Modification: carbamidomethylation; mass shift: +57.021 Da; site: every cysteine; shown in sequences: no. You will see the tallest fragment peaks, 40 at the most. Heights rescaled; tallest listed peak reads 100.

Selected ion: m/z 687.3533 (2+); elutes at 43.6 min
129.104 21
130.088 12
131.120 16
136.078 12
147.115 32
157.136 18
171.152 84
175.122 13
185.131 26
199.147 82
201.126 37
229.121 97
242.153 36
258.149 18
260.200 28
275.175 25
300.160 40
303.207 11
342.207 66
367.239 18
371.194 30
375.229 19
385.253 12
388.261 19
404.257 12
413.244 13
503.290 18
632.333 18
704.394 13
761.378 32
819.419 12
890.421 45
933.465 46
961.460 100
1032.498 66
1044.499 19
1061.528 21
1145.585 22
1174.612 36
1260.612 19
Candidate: IDLAAEEEDIQK, probability 99%
Mods: none
Calculated mass: 1372.6722 Da
Share of listed intensity explained: 65%
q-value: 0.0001
Protein's organism: Carnobacterium maltaromaticum
Measured neutral mass: 1372.692 Da
Residues whose order the peaks leave open: none
Fragment matches: 129.104: y1-H2O | 130.088: y1-NH3 | 147.115: y1 | 157.136: int LA-CO | 185.131: int LA | 201.126: a2 | 229.121: b2 | 242.153: int IQ | 258.149: y2-NH3 | 275.175: y2 | 300.160: int DLA | 342.207: b3 | 371.194: int DLAA | 385.253: a4 | 388.261: y3 | 413.244: b4 | 503.290: y4 | 632.333: y5 | 761.378: y6 | 890.421: y7 | 961.460: y8 | 1032.498: y9 | 1145.585: y10 | 1260.612: y11

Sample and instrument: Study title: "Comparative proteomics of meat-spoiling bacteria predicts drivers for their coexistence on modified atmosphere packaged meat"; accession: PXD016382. Experimental condition: material: bacterial cells; medium: meat simulation medium; time: exponential growth phase. Protein cleavage by trypsin. The peptide ions were fragmented by HCD; the mass spectrometer was Q Exactive HF-X.